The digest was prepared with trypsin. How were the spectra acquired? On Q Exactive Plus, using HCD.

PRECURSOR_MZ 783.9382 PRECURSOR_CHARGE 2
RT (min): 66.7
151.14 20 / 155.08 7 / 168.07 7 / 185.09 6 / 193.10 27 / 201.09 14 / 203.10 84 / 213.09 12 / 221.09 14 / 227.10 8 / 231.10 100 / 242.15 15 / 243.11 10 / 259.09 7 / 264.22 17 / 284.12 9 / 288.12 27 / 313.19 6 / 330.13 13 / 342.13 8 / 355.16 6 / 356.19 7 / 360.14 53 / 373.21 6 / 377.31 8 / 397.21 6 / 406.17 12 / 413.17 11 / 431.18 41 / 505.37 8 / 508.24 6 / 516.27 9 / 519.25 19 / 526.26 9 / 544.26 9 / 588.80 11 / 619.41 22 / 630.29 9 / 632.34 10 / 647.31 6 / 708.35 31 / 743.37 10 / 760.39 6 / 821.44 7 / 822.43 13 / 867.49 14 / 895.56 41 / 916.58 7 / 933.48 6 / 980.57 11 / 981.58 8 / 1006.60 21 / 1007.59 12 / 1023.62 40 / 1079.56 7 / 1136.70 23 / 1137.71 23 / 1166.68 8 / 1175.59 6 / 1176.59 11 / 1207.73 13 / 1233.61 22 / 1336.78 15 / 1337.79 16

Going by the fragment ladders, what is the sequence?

Precursor m/z 783.9382 at 2+ works out to 1565.862 Da neutral mass.

y ions: C-terminus first, starting mass water plus a proton (19.018):
y1 151.14: +132.12 = K(+4.03)
y2 264.22: +113.08 = L/I
y3 377.31: +113.09 = L/I
y4 505.37: +128.06 = Q
y5 619.41: +114.04 = N
y7 895.56: +276.15 = perhaps L/I + Y (order unknown)
y8 1023.62: +128.06 = Q
y9 1136.70: +113.08 = L/I
y10 1207.73: +71.03 = A
y11 1336.78: +129.05 = E
Step from the last y ion to MH+: 230.09 = perhaps E + T, or M + V (order unknown)

b series, N-terminal residue first, counted from a proton (1.007):
b2 231.10: +230.09 = perhaps E + T, or M + V (order unknown)
b3 360.14: +129.04 = E
b4 431.18: +71.04 = A
b5 544.26: +113.08 = L/I

Result: {230.09}EALQ{276.15}NQLLK(+4), incomplete where a mass is shown. L stands for leucine or isoleucine, which have the same mass.

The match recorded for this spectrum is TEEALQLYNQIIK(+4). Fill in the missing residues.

TE weighs 230.090, for the gap of 230.09.
LY weighs 276.147, for the gap of 276.15.
The peptide's calculated mass is 1565.860 Da.

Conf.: very high
Marked peaks: y1+ = 151.14, y2+ = 264.22, y3+ = 377.31, y4+ = 505.37, y5+ = 619.41, y7+ = 895.56, y8+ = 1023.62, y9+ = 1136.70, y10+ = 1207.73, y11+ = 1336.78, b2+ = 231.10, b3+ = 360.14, b4+ = 431.18, b5+ = 544.26, y8-NH3+ = 1006.60, b2-H2O+ = 213.09, b3-H2O+ = 342.13, b4-H2O+ = 413.17, b5-H2O+ = 526.26, a2+ = 203.10, a5+ = 516.27, int. EA = 201.09, int. LQ = 242.15, int. NQ = 243.11, int. EE = 259.09, int. ALQ = 313.19, int. EEA = 330.13, int. NQI = 356.19, int. YNQ = 406.17, int. QLYN = 519.25, y9+ M+1 = 1137.71, y11+ M+1 = 1337.79